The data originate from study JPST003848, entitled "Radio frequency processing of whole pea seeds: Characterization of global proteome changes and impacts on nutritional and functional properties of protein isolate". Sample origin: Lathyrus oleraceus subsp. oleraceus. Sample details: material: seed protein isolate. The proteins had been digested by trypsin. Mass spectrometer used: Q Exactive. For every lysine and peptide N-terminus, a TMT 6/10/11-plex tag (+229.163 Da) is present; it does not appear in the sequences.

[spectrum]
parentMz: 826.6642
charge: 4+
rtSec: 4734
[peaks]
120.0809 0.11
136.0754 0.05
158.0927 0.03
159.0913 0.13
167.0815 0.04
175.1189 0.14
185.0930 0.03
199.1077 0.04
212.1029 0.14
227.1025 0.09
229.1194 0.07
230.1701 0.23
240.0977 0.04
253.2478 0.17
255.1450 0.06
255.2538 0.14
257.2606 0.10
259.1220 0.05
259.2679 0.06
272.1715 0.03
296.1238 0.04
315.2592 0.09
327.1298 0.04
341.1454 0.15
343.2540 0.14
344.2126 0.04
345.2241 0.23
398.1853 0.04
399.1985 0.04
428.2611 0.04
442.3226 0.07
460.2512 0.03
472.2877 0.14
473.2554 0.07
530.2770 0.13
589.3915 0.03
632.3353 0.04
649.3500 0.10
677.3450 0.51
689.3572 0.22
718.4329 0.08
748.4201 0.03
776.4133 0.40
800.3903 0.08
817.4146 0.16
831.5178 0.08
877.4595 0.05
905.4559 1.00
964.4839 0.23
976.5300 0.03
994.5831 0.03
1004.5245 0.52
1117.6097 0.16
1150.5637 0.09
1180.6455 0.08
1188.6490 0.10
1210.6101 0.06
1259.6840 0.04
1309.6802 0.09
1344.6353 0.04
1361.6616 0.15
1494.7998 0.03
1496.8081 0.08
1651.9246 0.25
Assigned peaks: 120.08 Imm-F, 158.09 y1-17, 159.09 Imm-W, 167.08 SP-18 internal, 175.12 y1, 185.09 SP internal, 199.11 PE-28 internal, 212.10 NP internal, 227.10 PE internal, 229.12 VE internal, 230.17 whole tag, 341.15 PEN internal, 344.21 b1, 345.22 y3, 398.19 PNW internal, 399.20 AAQQ internal, 460.25 y4, 473.26 b2, 530.28 b3, 632.34 y6, 649.35 a4, 677.35 b4, 689.36 y7, 748.42 a5, 776.41 b5, 800.39 y8-17, 817.41 y8, 877.46 a6, 905.46 b6, 964.48 y9, 976.53 a7, 1004.52 b7, 1117.61 b8, 1150.56 y10, 1188.65 b9, 1259.68 b10, 1344.64 y12-17, 1361.66 y12
Shortlist:
#1 NEGFVEVLAAQQSPENPNWFQGTADAVR, 99%
Modifications: only the fixed ones | Formula: C143[13C]4H220N39[15N]O47 | Calculated monoisotopic mass: 3302.6159 Da | Share of listed intensity explained: 73% | Backbone bonds with an ion: 19 of 27 | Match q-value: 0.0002 | Order not fixed by the main ion series: Q11-N16, P17-N18, T23-A24, A26-V27
Looks chimeric with: IVFELYADVTPR, charge 2, m/z 826.47; its peaks: 272.17 y2, 442.32 b2, 472.29 y4, 589.39 b3, 718.43 b4, 831.52 b5, 994.58 b6, 1180.65 b8, 1210.61 y10, 1309.68 y11